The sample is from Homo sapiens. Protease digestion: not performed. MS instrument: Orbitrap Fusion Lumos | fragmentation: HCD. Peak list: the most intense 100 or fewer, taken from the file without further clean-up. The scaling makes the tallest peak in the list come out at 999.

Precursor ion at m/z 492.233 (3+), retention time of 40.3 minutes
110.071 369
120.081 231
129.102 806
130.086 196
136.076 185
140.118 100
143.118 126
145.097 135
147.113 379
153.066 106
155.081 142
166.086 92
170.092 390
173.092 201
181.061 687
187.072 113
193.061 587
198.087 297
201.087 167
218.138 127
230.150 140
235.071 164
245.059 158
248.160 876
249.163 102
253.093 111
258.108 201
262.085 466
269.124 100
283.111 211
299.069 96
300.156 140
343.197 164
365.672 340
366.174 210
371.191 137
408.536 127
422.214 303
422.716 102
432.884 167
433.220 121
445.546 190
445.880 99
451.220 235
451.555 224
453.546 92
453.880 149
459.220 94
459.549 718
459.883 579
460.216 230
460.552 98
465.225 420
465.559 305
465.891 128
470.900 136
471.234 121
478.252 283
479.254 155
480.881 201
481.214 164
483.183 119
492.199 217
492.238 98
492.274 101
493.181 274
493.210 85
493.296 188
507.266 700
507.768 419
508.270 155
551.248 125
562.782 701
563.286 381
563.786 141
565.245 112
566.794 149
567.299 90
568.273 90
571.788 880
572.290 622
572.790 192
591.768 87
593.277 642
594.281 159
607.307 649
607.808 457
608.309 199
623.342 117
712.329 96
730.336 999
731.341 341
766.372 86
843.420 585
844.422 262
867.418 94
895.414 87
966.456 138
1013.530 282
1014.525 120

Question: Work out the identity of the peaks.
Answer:
y1 +K: 147.113
y2 +T: 248.160
y4 +TE: 478.252
y5 +D: 593.277
y6 +H: 730.336
y6^2: 365.672
y7 +I: 843.420
y7^2: 422.214
y9 +GI: 1013.530
y9^2: 507.266
y10^2 +E: 571.788
y11^2 +A: 607.307
b2 +NM[Oxidation]: 262.085
y1-H2O: 129.102
y1-NH3: 130.086
y2-H2O: 230.150
y6-H2O: 712.329
y10-H2O^2: 562.782
b2-CH4SO: 198.087
b2-NH3: 245.059
b3-CH4SO: 269.124
b6-CH4SO: 568.273
p-CH4SO^3: 470.900
int. AE-CO: 173.092
int. EG: 187.072
int. AE: 201.087
int. HD: 253.093
int. AEG: 258.108
int. EGI: 300.156
int. IHD: 366.174
int. AEGI: 371.191
int. HDTE: 483.183
H immonium: 110.071
y2 iso1: 249.163
y7^2 iso1: 422.716
p-CH4SO^3 iso1: 471.234
y4 iso1: 479.254
y9^2 iso1: 507.768
y9^2 iso2: 508.270
y10-H2O^2 iso1: 563.286
y10-H2O^2 iso2: 563.786
y10^2 iso1: 572.290
y10^2 iso2: 572.790
y5 iso1: 594.281
y11^2 iso1: 607.808
y11^2 iso2: 608.309
y6 iso1: 731.341
y7 iso1: 844.422
y9 iso1: 1014.525

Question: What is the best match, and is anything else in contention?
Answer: NM[Oxidation]AEGIIHDTETK, probability 99%

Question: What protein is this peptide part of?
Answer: Stress-70 protein, mitochondrial (HSPA9, P38646), residues 583 to 595.

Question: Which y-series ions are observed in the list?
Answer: y1, y2, y4, y5, y6, y7, y9, y10 and y11.

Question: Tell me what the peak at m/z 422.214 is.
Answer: The m/z 422.214 peak is y7^2, meaning the last 7 residues (IHDTETK), charge 2+.